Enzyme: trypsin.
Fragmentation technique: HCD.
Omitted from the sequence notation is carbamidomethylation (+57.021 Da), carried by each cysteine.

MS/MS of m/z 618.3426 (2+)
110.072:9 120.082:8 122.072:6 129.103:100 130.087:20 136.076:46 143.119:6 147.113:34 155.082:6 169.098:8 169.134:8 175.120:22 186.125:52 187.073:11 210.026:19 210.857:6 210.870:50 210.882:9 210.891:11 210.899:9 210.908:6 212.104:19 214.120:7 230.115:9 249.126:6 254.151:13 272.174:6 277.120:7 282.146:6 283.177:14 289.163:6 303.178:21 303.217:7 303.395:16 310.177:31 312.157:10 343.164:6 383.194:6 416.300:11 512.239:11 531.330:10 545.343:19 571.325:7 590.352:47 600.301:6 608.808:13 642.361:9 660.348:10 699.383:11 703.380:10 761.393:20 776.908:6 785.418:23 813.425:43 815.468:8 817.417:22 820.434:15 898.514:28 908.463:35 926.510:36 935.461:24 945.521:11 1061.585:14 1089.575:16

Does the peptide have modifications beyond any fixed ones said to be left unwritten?
Nope.

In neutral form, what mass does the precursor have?
The neutral mass is 1234.671 Da, from (m/z − 1.00728) × 2.

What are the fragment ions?
y1 at 147.113, y2 at 310.177, b5 at 571.325, b6 at 642.361, b7 at 699.383, b8 at 813.425, b9 at 926.510, b10 at 1089.575, y1-H2O at 129.103, y1-NH3 at 130.087, a9 at 898.514, a10 at 1061.585, imm. Y at 136.076

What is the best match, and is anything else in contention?
1) RLETAAGNLYK 99%

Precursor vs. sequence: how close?
The theoretical value, m/z 618.3408, yields a relative error of +3.0 ppm.